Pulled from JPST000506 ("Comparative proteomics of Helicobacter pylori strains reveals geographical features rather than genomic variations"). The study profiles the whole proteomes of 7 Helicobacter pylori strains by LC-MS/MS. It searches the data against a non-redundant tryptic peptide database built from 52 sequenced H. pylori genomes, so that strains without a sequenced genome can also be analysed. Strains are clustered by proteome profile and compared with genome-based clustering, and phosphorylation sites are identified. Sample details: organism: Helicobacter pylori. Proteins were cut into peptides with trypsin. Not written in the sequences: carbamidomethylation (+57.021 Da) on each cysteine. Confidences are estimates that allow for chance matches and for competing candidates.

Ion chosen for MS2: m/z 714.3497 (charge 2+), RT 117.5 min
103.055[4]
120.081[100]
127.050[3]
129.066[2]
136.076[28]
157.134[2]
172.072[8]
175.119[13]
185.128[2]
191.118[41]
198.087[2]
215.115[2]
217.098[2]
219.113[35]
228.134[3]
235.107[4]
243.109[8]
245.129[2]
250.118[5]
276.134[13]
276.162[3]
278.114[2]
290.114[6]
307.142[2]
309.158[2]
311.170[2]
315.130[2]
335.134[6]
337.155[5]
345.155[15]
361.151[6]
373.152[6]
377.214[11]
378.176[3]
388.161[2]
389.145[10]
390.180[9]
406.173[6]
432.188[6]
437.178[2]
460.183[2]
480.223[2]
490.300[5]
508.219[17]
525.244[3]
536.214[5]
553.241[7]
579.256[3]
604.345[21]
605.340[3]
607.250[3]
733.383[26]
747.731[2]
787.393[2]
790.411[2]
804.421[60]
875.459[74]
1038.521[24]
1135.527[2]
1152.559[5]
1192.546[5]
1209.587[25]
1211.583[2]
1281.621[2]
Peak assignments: 120.081 [immonium F]; 129.066 [AG internal]; 136.076 [immonium Y]; 172.072 [GN internal]; 175.119 [y1]; 191.118 [a2]; 219.113 [b2]; 228.134 [NL internal]; 235.107 [YA internal]; 243.109 [AGN internal]; 250.118 [NY-28 internal]; 276.134 [b3]; 278.114 [NY internal]; 315.130 [AEN internal]; 335.134 [GNY internal]; 373.152 [b4-17]; 377.214 [y3]; 390.180 [b4]; 406.173 [AGNY internal]; 490.300 [y4]; 525.244 [a5]; 536.214 [b5-17]; 553.241 [b5]; 604.345 [y5]; 607.250 [b6-17]; 733.383 [y6]; 787.393 [y7-17]; 804.421 [y7]; 875.459 [y8]; 1038.521 [y9]; 1152.559 [y10]; 1209.587 [y11]
Putative peptide: FAGNYAAENLTTR
Match confidence: 99%
Other possibilities: none
Error: +0.5 ppm
Explained intensity: 82%
Bond coverage: 10 of 12
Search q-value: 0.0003
Protein match: Ribonuclease Y (rny, O25455)
Position in protein: 207-219
Taxon: Helicobacter pylori
Measured neutral mass: 1426.685 Da
Order taken from the database: F1-A2